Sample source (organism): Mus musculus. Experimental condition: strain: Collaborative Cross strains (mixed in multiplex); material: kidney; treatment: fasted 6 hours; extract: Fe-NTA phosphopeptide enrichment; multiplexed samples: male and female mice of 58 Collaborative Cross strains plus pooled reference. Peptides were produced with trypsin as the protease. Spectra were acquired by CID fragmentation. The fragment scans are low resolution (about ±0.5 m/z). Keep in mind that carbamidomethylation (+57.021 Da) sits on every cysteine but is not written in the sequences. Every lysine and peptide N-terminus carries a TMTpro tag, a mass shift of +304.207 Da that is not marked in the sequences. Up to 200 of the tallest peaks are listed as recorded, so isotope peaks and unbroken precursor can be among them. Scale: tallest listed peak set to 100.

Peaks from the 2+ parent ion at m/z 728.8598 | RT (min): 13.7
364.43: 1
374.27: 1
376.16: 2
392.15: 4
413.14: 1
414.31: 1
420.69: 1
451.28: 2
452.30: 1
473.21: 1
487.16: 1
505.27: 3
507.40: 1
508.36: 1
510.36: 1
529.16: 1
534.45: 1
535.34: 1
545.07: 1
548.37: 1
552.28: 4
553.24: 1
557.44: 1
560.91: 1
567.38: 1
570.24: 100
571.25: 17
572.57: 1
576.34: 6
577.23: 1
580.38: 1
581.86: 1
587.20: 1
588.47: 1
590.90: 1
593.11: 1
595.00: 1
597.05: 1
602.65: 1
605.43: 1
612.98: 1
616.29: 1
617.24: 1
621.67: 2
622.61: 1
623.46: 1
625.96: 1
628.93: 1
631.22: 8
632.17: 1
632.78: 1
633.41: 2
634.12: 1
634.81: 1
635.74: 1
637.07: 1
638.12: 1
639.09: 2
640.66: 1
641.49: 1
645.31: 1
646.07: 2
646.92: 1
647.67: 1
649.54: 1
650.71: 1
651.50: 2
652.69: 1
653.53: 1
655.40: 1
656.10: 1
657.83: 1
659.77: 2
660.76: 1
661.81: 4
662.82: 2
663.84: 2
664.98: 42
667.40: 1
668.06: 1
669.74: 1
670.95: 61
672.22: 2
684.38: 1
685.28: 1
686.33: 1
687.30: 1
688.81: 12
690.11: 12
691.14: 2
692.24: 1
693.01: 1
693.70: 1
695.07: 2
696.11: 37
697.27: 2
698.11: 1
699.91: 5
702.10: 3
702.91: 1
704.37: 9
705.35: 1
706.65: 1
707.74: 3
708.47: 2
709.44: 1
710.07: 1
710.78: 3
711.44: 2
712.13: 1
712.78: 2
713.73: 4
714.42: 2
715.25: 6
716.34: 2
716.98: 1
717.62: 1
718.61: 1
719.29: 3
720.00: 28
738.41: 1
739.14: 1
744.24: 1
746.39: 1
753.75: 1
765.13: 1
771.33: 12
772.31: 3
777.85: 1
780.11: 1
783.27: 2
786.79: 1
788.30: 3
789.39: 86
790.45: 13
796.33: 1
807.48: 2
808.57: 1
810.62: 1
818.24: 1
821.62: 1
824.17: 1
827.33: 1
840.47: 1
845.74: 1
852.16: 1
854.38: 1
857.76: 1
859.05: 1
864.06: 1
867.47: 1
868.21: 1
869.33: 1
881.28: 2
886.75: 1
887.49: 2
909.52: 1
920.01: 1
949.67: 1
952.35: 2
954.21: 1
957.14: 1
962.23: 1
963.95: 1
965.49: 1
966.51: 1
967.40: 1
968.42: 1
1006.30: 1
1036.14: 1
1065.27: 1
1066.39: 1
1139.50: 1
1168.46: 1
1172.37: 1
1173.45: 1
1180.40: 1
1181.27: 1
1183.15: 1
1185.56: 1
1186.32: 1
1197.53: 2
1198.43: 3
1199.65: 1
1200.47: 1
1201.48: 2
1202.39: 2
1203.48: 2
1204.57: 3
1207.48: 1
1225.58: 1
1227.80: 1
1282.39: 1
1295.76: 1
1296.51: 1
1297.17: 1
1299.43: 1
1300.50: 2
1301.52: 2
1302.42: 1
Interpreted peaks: 570.24 y6, 392.15 b1, 505.27 b2, 576.34 b3, 633.41 b4, 887.49 b6, 552.28 y6-18, 719.29 y7-18, 783.27 y9-98, 789.39 b6-98, 720.00 parent-18^2, 553.24 y6-18 M+1, 571.25 y6 M+1, 577.23 b3 M+1, 790.45 b6-98 M+1
Match: SLAGSS(ph)PPGSGR (0.95)
Chemical formula: C51[13C]7H99N16[15N]2O23P | Monoisotopic mass: 1455.7044 Da | Precursor error: +0.5 ppm | Intensity explained: 41% | Cleavages seen: 5 of 11 | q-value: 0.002 | Source protein: Liprin-alpha 1 (Ppfia1, B8QI33) | Position in protein: 712-723 | Protein's organism: Mus musculus | Observed mass: 1455.705 Da | Termini: one end was not made by the enzyme | Order not shown by the fragments: S5-S6, P7-R12